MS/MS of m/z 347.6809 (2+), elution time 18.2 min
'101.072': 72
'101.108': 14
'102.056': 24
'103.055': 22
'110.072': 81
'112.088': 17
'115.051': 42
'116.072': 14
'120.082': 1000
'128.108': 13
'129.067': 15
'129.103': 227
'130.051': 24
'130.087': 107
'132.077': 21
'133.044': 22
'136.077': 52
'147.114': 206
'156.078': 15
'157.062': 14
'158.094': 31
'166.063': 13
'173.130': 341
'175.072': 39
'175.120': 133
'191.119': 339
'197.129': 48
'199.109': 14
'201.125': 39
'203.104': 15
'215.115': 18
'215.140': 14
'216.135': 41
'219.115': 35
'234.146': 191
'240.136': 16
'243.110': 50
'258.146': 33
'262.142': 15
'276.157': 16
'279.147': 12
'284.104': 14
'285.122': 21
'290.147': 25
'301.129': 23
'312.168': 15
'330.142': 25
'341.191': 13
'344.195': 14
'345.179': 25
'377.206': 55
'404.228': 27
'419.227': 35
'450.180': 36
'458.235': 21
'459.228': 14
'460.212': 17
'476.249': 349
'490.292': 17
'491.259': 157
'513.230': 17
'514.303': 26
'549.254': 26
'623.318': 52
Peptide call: AFGGQSK [98%]
Modifications: none; Mass error: +3.8 ppm; Intensity explained: 64%; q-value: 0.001; Protein: Succinate dehydrogenase [ubiquinone] flavoprotein subunit, mitochondrial (SDH12, Q5A1E8); Position in protein: 165-171; Taxon: Candida albicans; Measured neutral mass: 693.347 Da
What each peak is: 147.114 y1, 234.146 y2, 419.227 y4, 476.249 y5, 623.318 y6, 219.115 b2, 129.103 y1-18, 130.087 y1-17, 216.135 y2-18, 344.195 y3-18, 345.179 y3-17, 458.235 y5-18, 191.119 a2, 115.051 internal-GG, 243.110 internal-GGQ, 330.142 internal-GGQS, 101.072 Q immonium, 101.108 K immonium, 120.082 F immonium

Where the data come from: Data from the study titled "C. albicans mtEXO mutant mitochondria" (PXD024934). Species: Candida albicans. Conditions of this sample: material: isolated mitochondria; extract: FASP trypsin digest. Enzymatic digestion was performed using trypsin. Setup: LTQ Orbitrap Elite, HCD.